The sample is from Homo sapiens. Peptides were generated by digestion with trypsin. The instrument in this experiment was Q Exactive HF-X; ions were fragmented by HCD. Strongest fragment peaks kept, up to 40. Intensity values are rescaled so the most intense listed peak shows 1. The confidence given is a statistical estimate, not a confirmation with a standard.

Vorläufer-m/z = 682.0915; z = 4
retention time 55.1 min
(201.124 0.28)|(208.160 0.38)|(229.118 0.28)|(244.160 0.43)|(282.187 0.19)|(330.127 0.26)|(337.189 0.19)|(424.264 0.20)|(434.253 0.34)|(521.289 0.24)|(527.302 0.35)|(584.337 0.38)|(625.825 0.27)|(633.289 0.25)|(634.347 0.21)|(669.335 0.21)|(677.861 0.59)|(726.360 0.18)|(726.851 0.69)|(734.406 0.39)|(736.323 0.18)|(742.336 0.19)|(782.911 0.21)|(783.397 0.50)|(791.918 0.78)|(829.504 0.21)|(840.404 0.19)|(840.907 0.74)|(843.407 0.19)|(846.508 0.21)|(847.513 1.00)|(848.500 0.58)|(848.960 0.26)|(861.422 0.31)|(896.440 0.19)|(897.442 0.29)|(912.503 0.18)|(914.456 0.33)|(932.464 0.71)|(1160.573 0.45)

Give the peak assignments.
| m/z | ion |
|---|---|
| 208.160 | y2 +GK[Label:2H(4)] |
| 434.253 | y4 +PE |
| 521.289 | y5 +S |
| 847.513 | y8 +PPK[Label:2H(4)] |
| 424.264 | y8++ |
| 625.825 | y11++ +VHS[Phospho] |
| 726.851 | y13++ +SD |
| 783.397 | y14++ +L |
| 840.907 | y15++ +D |
| 897.442 | y16++ +L |
| 861.422 | b9 |
| 932.464 | b10 +A |
| 1160.573 | b12 +LD |
| 829.504 | y8-H2O |
| 527.302 | y10-H3PO4++ |
| 634.347 | y12-H3PO4++ |
| 677.861 | y13-H3PO4++ |
| 734.406 | y14-H3PO4++ |
| 791.918 | y15-H3PO4++ |
| 912.503 | y18-H3PO4++ |
| 244.160 | b2-H2O |
| 843.407 | b9-H2O |
| 914.456 | b10-H2O |
| 201.124 | LS internal |
| 229.118 | LD internal |

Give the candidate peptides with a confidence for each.
EK[Label:2H(4)]GPTTGEGALDLSDVHS[Phospho]PPK[Label:2H(4)]SPEGK[Label:2H(4)]
Reliability: secure, 99%

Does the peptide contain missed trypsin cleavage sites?
No site was missed.

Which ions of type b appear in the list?
b9, b10 and b12.